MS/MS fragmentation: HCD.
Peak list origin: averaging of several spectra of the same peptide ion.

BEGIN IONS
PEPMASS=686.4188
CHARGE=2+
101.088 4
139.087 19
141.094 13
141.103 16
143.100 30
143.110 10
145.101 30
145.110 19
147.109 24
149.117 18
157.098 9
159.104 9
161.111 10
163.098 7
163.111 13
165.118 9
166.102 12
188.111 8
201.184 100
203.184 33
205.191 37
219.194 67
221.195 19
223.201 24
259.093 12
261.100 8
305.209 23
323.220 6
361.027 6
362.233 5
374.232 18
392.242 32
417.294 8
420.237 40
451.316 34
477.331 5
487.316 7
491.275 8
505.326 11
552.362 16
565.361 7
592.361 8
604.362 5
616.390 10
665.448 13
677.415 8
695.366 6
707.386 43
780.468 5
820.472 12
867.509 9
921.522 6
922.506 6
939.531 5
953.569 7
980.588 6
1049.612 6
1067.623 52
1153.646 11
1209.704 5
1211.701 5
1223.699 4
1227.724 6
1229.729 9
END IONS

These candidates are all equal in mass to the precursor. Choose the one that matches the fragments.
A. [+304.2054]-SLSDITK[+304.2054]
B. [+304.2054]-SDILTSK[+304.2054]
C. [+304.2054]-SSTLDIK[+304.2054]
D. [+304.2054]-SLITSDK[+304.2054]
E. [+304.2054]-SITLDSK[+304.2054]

A

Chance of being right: 0.99
Peak labels: whole tag (305.21), b1+ (392.24), y1+ (451.32), a2+ (477.33), b2-H2O+ (487.32), b2+ (505.33), y2+ (552.36), b3+ (592.36), y3+ (665.45), parent-H2O++ (677.42), b4+ (707.39), y4+ (780.47), b5+ (820.47), y5+ (867.51), b6+ (921.52), y6+ (980.59)